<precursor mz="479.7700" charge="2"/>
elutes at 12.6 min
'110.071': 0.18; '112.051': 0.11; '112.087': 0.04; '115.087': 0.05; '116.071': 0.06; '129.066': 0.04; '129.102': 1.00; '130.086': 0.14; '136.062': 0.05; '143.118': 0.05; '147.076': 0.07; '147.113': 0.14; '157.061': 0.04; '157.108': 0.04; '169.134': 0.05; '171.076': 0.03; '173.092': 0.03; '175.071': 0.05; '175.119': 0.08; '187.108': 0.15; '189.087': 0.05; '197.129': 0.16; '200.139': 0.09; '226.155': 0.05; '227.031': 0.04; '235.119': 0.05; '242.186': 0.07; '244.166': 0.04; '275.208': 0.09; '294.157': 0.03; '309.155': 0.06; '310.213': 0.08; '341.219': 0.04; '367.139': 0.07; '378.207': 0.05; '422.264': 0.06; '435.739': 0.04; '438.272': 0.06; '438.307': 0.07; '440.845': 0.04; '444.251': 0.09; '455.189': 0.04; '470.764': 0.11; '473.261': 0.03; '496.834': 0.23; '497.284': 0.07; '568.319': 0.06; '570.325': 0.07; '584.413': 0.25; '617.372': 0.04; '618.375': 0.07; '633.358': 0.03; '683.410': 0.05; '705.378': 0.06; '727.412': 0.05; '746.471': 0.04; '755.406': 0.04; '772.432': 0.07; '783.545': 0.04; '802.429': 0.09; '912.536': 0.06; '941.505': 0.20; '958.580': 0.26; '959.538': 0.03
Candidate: RPHAPGRPA
Probability: 0.99
Alternatives: -
Modified residues: none | Elemental formula: C41H67N17O10 | Precursor mass error: -0.2 ppm | Matched intensity: 18% | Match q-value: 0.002 | Order not fixed by the main ion series: P5-R7, P8-A9
Peak labels:
'110.071': 0.18 = immonium H; '112.051': 0.11 = ?; '112.087': 0.04 = immonium R-17; '115.087': 0.05 = ?; '116.071': 0.06 = ?; '129.066': 0.04 = ?; '129.102': 1.00 = ?; '130.086': 0.14 = ?; '136.062': 0.05 = ?; '143.118': 0.05 = ?; '147.076': 0.07 = ?; '147.113': 0.14 = ?; '157.061': 0.04 = ?; '157.108': 0.04 = ?; '169.134': 0.05 = ?; '171.076': 0.03 = ?; '173.092': 0.03 = ?; '175.071': 0.05 = ?; '175.119': 0.08 = ?; '187.108': 0.15 = y2; '189.087': 0.05 = ?; '197.129': 0.16 = ?; '200.139': 0.09 = ?; '226.155': 0.05 = ?; '227.031': 0.04 = ?; '235.119': 0.05 = ?; '242.186': 0.07 = ?; '244.166': 0.04 = ?; '275.208': 0.09 = ?; '294.157': 0.03 = ?; '309.155': 0.06 = ?; '310.213': 0.08 = ?; '341.219': 0.04 = ?; '367.139': 0.07 = ?; '378.207': 0.05 = b7-17^2; '422.264': 0.06 = ?; '435.739': 0.04 = ?; '438.272': 0.06 = ?; '438.307': 0.07 = ?; '440.845': 0.04 = ?; '444.251': 0.09 = b4-18; '455.189': 0.04 = ?; '470.764': 0.11 = precursor-18^2; '473.261': 0.03 = ?; '496.834': 0.23 = ?; '497.284': 0.07 = y5; '568.319': 0.06 = y6; '570.325': 0.07 = ?; '584.413': 0.25 = ?; '617.372': 0.04 = ?; '618.375': 0.07 = ?; '633.358': 0.03 = ?; '683.410': 0.05 = ?; '705.378': 0.06 = y7; '727.412': 0.05 = ?; '746.471': 0.04 = ?; '755.406': 0.04 = b7-17; '772.432': 0.07 = b7; '783.545': 0.04 = ?; '802.429': 0.09 = y8; '912.536': 0.06 = ?; '941.505': 0.20 = ?; '958.580': 0.26 = ?; '959.538': 0.03 = ?

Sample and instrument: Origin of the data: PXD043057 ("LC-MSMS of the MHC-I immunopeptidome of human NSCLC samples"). The sample was obtained from Homo sapiens. Conditions of this sample: material: lung tumor tissue; clinical group: non-small cell lung carcinoma; extract: MHC class I immunoprecipitation (W6/32), eluted peptides. Note that the peptides were measured with no protease digestion. Instrument used: orbitrap.